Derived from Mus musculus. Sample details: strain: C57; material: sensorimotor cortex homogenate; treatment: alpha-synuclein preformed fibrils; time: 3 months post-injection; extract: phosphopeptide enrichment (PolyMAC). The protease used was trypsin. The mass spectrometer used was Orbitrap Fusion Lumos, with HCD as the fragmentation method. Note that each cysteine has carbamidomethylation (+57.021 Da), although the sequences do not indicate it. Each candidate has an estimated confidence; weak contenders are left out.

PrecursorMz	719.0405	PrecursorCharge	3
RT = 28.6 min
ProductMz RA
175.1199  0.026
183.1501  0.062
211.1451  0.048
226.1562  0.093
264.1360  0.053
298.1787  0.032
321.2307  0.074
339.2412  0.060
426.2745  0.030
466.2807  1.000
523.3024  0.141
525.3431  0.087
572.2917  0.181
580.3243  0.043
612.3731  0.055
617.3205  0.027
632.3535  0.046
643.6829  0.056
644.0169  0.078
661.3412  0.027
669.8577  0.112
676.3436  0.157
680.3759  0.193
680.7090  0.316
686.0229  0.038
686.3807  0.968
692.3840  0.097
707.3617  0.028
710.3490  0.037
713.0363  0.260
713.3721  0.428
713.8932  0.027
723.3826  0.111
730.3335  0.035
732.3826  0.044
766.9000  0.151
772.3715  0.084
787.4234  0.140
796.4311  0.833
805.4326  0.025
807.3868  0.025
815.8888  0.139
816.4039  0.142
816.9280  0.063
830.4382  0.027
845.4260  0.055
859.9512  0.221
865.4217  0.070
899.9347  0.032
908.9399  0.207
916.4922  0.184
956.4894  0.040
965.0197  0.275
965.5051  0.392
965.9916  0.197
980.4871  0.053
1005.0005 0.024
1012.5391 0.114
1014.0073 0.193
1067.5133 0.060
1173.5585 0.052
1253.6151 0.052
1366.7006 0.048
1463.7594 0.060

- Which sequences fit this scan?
  KPLSVSPSTDGLRSPS[Phospho]PPPR
Probability correct: 98%

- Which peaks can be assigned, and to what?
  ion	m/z
y1	175.1199
internal PL-CO	183.1501
internal PL	211.1451
b2	226.1562
b6-NH3^2	298.1787
b3-H2O	321.2307
b3	339.2412
b4	426.2745
y4	466.2807
y10-H3PO4^2	523.3024
b5	525.3431
y10^2	572.2917
b6	612.3731
y6-H3PO4	632.3535
y19^3	676.3436
precursor-H3PO4^3	686.3807
precursor-H2O^3	713.0363
precursor-H2O^3 iso1	713.3721
y14-H3PO4^2	723.3826
y6	730.3335
y15-H3PO4^2	766.9000
y14^2	772.3715
b16-H3PO4^2	796.4311
y15^2	815.8888
b16^2	845.4260
y17-H3PO4^2	859.9512
y16^2	865.4217
y17-H2O^2	899.9347
y17^2	908.9399
y18-H3PO4^2	916.4922
y19-H3PO4^2	965.0197
y19-H2O^2	1005.0005
b10	1012.5391
y19^2	1014.0073